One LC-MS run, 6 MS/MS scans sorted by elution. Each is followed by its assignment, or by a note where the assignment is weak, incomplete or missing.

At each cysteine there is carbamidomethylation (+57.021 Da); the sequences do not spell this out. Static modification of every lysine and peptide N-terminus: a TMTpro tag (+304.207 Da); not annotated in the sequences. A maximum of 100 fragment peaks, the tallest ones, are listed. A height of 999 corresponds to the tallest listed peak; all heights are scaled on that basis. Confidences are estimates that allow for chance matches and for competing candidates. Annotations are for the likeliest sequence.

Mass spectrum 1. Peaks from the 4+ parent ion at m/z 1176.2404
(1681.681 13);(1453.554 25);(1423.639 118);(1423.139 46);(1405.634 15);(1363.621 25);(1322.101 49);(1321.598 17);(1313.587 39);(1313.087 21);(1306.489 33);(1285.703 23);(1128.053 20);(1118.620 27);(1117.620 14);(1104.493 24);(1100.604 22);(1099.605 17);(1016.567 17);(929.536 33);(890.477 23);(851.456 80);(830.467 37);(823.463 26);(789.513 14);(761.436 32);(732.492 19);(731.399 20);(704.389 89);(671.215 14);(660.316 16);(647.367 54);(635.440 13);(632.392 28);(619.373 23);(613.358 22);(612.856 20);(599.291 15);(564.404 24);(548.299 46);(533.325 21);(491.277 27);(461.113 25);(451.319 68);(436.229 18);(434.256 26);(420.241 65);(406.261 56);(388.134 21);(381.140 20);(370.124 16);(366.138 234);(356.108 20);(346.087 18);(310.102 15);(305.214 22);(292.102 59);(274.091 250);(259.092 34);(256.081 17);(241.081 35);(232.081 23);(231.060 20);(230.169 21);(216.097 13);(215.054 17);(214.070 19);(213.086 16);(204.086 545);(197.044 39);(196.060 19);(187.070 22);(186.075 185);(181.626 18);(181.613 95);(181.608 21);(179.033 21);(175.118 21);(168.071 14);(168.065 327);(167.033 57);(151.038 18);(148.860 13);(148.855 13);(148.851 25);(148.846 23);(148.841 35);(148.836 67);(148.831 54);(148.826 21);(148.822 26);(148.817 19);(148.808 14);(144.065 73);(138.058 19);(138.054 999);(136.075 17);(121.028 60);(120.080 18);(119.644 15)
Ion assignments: 120.08 (immonium F), 136.08 (immonium Y), 138.05 (HexNAc fragment oxonium), 144.07 (HexNAc fragment oxonium), 168.07 (HexNAc-2H2O oxonium), 175.12 (y1), 186.08 (HexNAc-H2O oxonium), 204.09 (HexNAc oxonium), 241.08 (internal-EE-H2O), 259.09 (internal-EE), 274.09 (NeuAc-H2O oxonium), 292.10 (NeuAc oxonium), 305.21 (whole tag), 366.14 (HexHexNAc oxonium), 420.24 (b1), 436.23 (y3), 491.28 (b2), 548.30 (b3), 599.29 (y4), 619.37 (a4), 647.37 (b4), 704.39 (b5), 823.46 (a6), 851.46 (b6), 1321.60 (Y0(2+)), 1322.10 (Y0(2+) 13C), 1423.14 (Y1(2+)), 1423.64 (Y1(2+) 13C)
Best hit: DAGVGFPEYQEEDNSTYNFR plus an N-glycan near 2060 Da; its composition is open (prob. 90%)

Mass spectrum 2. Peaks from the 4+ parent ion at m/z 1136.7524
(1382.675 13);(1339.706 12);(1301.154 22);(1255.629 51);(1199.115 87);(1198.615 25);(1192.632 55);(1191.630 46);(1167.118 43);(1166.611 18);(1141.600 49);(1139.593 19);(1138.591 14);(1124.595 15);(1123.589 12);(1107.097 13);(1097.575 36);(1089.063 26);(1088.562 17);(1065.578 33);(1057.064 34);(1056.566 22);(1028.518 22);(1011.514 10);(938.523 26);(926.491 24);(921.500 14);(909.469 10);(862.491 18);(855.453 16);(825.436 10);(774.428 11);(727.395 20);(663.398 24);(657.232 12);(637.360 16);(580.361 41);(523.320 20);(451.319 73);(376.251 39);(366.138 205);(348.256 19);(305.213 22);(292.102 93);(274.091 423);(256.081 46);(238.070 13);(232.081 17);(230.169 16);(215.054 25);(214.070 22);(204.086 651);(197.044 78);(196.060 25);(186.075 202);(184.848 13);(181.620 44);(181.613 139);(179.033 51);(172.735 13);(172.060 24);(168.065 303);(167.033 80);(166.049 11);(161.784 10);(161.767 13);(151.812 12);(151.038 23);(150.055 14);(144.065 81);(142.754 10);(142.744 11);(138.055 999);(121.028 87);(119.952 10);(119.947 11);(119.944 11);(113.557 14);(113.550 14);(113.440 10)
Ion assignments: no ion series assigned
Best hit: no reliable match

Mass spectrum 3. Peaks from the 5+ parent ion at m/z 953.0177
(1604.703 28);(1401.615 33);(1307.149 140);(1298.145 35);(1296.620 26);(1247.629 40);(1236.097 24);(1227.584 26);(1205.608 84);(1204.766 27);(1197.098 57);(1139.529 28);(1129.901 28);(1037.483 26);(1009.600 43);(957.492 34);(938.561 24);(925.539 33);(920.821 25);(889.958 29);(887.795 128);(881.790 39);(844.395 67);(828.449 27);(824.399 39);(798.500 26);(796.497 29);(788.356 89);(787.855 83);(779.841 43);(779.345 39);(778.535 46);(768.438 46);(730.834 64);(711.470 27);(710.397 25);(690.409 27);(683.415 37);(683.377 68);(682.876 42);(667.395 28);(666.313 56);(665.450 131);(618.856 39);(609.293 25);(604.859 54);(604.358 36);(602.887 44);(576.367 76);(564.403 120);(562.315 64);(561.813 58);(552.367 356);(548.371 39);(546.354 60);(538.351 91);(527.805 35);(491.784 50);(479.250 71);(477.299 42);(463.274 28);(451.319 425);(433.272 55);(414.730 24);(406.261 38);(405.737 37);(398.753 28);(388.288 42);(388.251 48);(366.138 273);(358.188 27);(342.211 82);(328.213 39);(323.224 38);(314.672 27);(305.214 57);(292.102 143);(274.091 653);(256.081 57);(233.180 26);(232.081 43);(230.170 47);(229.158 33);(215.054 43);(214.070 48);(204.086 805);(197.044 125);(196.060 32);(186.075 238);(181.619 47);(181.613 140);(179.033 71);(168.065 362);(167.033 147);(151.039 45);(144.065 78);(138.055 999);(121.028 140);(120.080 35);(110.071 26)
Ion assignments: 120.08 (immonium F), 138.06 (HexNAc fragment oxonium), 144.07 (HexNAc fragment oxonium), 168.07 (HexNAc-2H2O oxonium), 186.08 (HexNAc-H2O oxonium), 204.09 (HexNAc oxonium), 274.09 (NeuAc-H2O oxonium), 292.10 (NeuAc oxonium), 305.21 (whole tag), 366.14 (HexHexNAc oxonium), 406.26 (b1), 451.32 (y1), 477.30 (b2), 548.37 (a3), 552.37 (y2), 576.37 (b3), 665.45 (y3), 690.41 (b4), 778.54 (y4), 938.56 (y5), 1009.60 (y6), 1139.53 (b8), 1205.61 (Y0(2+)), 1307.15 (Y1(2+)), 1401.62 (b10)
Best hit: TAVN(HexNAc4Hex5Fuc1NeuAc2)CSSDFDACLITK (prob. 90%)

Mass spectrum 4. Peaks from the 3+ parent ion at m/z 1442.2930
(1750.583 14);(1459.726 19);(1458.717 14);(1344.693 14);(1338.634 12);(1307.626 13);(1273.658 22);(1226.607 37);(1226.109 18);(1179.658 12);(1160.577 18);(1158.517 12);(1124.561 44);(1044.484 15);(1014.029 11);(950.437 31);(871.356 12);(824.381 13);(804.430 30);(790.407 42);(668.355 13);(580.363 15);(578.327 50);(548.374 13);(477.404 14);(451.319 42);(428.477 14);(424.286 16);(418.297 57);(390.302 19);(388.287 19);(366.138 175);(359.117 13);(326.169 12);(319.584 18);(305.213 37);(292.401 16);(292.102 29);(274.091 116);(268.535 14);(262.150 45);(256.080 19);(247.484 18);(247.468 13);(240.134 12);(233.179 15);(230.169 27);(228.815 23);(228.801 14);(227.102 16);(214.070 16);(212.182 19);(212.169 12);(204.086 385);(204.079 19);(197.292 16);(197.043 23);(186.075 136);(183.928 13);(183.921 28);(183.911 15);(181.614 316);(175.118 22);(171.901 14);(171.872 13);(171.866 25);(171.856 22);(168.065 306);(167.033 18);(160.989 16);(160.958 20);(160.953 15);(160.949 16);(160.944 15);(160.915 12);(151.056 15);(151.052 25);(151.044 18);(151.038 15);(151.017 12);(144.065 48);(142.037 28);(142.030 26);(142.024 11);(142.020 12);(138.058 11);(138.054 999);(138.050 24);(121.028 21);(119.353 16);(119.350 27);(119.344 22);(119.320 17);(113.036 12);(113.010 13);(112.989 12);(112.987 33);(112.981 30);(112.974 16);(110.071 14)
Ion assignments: 138.05 (HexNAc fragment oxonium), 144.07 (HexNAc fragment oxonium), 168.07 (HexNAc-2H2O oxonium), 175.12 (y1), 186.08 (HexNAc-H2O oxonium), 204.09 (HexNAc oxonium), 262.15 (y2), 274.09 (NeuAc-H2O oxonium), 292.10 (NeuAc oxonium), 305.21 (whole tag), 366.14 (HexHexNAc oxonium), 390.30 (a1), 418.30 (b1), 578.33 (b2), 790.41 (b4), 950.44 (b5), 1124.56 (Y1(2+)), 1160.58 (b7), 1226.11 (Y2(2+)), 1226.61 (Y2(2+) 13C), 1273.66 (b8), 1344.69 (b9)
Best hit: LCPDCPLLAPLN(HexNAc5Hex6NeuAc1)DSR isolated at M+1 (prob. 90%)

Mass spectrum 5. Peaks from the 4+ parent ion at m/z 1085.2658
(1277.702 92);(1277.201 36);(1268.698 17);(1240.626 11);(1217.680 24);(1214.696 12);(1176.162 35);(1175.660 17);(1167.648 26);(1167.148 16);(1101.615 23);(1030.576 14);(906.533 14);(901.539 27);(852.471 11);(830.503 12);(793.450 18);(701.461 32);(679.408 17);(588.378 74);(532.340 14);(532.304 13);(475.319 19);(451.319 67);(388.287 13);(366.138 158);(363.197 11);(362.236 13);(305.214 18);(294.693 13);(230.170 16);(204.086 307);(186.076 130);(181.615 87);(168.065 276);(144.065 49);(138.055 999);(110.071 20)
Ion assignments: 110.07 (immonium H), 138.06 (HexNAc fragment oxonium), 144.07 (HexNAc fragment oxonium), 168.07 (HexNAc-2H2O oxonium), 186.08 (HexNAc-H2O oxonium), 204.09 (HexNAc oxonium), 294.69 (y2(2+)), 305.21 (whole tag), 362.24 (b1), 366.14 (HexHexNAc oxonium), 451.32 (y1), 475.32 (b2), 532.34 (b3), 588.38 (y2), 679.41 (b4), 701.46 (y3), 793.45 (b5), 830.50 (y4), 901.54 (y5), 906.53 (b6), 1030.58 (y6), 1101.62 (y7), 1175.66 (Y0(2+)), 1176.16 (Y0(2+) 13C), 1214.70 (y8), 1277.20 (Y1(2+)), 1277.70 (Y1(2+) 13C)
Best hit: GLGFN(HexNAc5Hex6)LTELAEAEIHK (prob. 90%)

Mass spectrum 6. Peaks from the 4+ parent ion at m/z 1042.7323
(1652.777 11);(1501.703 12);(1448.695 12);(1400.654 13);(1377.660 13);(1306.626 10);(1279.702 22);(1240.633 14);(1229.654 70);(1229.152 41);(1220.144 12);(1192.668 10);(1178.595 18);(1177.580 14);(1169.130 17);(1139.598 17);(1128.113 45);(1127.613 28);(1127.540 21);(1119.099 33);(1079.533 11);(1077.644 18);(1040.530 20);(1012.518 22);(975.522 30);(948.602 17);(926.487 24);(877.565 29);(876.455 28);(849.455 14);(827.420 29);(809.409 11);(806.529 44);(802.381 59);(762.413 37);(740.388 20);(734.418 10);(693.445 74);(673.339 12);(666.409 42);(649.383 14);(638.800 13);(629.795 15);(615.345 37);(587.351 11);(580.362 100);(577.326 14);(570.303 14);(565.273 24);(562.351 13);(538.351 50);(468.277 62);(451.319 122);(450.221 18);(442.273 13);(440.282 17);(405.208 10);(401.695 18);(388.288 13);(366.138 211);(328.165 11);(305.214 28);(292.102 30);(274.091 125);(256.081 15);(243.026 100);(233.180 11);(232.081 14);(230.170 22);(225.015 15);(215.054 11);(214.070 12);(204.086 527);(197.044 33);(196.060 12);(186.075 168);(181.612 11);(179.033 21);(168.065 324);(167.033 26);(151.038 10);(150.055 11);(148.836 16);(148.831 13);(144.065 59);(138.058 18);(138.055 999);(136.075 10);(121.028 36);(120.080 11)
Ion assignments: 120.08 (immonium F), 136.08 (immonium Y), 138.06 (HexNAc fragment oxonium), 144.07 (HexNAc fragment oxonium), 168.07 (HexNAc-2H2O oxonium), 186.08 (HexNAc-H2O oxonium), 204.09 (HexNAc oxonium), 274.09 (NeuAc-H2O oxonium), 292.10 (NeuAc oxonium), 305.21 (whole tag), 366.14 (HexHexNAc oxonium), 440.28 (a1), 451.32 (y1), 468.28 (b1), 562.35 (y2-H2O), 580.36 (y2), 587.35 (a2), 615.35 (b2), 693.45 (y3), 734.42 (a3), 762.41 (b3), 806.53 (y4), 876.46 (b4), 877.57 (y5), 948.60 (y6), 975.52 (b5), 1077.64 (y7), 1127.61 (Y0(2+)), 1128.11 (Y0(2+) 13C), 1177.58 (b7), 1192.67 (y8), 1229.15 (Y1(2+)), 1229.65 (Y1(2+) 13C), 1279.70 (y9), 1306.63 (b8), 1377.66 (b9), 1448.70 (b10)
Best hit: YFFN(HexNAc4Hex5NeuAc1)VSDEAALLEK (prob. 90%)

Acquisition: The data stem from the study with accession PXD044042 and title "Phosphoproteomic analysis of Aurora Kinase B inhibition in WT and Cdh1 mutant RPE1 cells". The sample derives from Homo sapiens. The study asks how inhibition of Aurora kinase B with barasertib changes protein phosphorylation in wild-type and Cdh1 mutant RPE1 cells. Conditions were multiplexed with TMT16 labelling, and phosphopeptides were enriched and analysed; both runs hold the pooled labelled mix. Digest: trypsin. Instrument: Orbitrap Eclipse (fragmentation by HCD).